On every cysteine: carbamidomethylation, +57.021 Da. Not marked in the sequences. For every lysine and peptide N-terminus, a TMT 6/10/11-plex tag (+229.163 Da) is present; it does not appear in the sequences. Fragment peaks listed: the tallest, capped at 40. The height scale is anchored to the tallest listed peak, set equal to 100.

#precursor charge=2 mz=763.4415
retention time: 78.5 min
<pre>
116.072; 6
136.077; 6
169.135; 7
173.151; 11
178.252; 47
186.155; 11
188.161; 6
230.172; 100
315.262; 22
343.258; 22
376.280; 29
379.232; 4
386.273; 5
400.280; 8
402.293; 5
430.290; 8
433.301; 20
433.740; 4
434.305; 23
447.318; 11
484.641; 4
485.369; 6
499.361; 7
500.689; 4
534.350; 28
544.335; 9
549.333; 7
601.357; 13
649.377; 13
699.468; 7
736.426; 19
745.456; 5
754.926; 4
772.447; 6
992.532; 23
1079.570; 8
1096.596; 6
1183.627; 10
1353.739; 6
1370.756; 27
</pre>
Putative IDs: {"LSNGYLDSAK": "99%"}
Molecular formula: C62[13C]8H114N14[15N]2O21
Matched intensity: 56%
Taxon: Desulfitobacterium hafniense
Neutral mass: 1524.868 Da
Annotated peaks: 230.172 [intact tag]; 376.280 [y1]; 534.350 [y3]; 992.532 [b7]; 343.258 [b1]; 315.262 [a1]; 601.357 [b4]; 649.377 [y4]; 447.318 [y2]; 1183.627 [y9]; 544.335 [b3]; 430.290 [b2]; 1079.570 [b8]; 1096.596 [y8]; 136.077 [immonium Y]; 402.293 [a2]; 754.926 [prec-NH3++]

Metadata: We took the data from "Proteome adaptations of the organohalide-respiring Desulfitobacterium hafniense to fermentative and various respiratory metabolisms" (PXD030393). The sample analysed here came from Desulfitobacterium hafniense DCB-2. Sample conditions: strain: DCB-2; material: cells; extract: OFF-Gel peptide fraction; fraction: 06. The proteins had been digested by trypsin. The mass spectrometer used was Orbitrap Fusion Lumos, with HCD as the fragmentation method.